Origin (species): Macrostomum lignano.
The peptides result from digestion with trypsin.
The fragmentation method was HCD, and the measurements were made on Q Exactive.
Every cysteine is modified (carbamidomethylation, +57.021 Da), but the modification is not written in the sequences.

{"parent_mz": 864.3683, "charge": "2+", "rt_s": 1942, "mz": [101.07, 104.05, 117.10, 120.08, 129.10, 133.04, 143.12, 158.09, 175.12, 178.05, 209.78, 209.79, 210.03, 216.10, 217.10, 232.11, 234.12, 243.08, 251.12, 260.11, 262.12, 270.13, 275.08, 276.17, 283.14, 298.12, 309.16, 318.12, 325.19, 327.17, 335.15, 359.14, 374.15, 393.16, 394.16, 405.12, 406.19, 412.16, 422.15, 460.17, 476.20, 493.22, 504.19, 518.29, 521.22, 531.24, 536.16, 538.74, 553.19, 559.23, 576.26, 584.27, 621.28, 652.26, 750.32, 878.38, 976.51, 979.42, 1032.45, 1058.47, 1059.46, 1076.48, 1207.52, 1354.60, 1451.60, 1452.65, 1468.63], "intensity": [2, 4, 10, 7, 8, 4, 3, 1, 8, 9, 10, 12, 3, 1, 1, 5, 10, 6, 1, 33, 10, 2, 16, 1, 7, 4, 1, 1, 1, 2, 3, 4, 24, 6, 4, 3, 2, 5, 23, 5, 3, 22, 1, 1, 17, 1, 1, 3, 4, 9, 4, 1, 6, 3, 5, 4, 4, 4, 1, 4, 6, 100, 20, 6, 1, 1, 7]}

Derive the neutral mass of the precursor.
It comes to 1726.722 Da, via (m/z − 1.00728) × 2.

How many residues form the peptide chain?
Residues: 14.

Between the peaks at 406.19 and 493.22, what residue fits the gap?
Here the gap is 87.03, a match for serine (S) with its residue mass of 87.03.

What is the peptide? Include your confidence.
VCNFMPTQEQSACR
ID confidence: firm
Could also be: none in contention

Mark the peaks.
y1 +R 175.12 | y2 +C 335.15 | y3 +A 406.19 | y4 +S 493.22 | y5 +Q 621.28 | y6 +E 750.32 | y7 +Q 878.38 | y8 +T 979.42 | y9 +P 1076.48 | y9^2 538.74 | y10 +M 1207.52 | y11 +F 1354.60 | y12 +N 1468.63 | b2 +VC 260.11 | b3 +N 374.15 | b4 +F 521.22 | b5 +M 652.26 | y1-17 158.09 | y2-17 318.12 | y4-17 476.20 | y9-18 1058.47 | y9-17 1059.46 | y12-17 1451.60 | b4-17 504.19 | a2 232.11 | internal QS 216.10 | internal NF-28 234.12 | internal NF 262.12 | internal CN 275.08 | internal PTQ-18 309.16 | internal PTQ 327.17 | internal NFM 393.16 | internal CNF 422.15 | internal CNFM 553.19 | internal PTQEQ 584.27 | immonium Q 101.07 | immonium M 104.05 | immonium F 120.08 | immonium C(cam) 133.04

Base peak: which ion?
The peak at m/z 1076.48 comes from y9, that is, the last 9 residues (PTQEQSACR), charge 1+.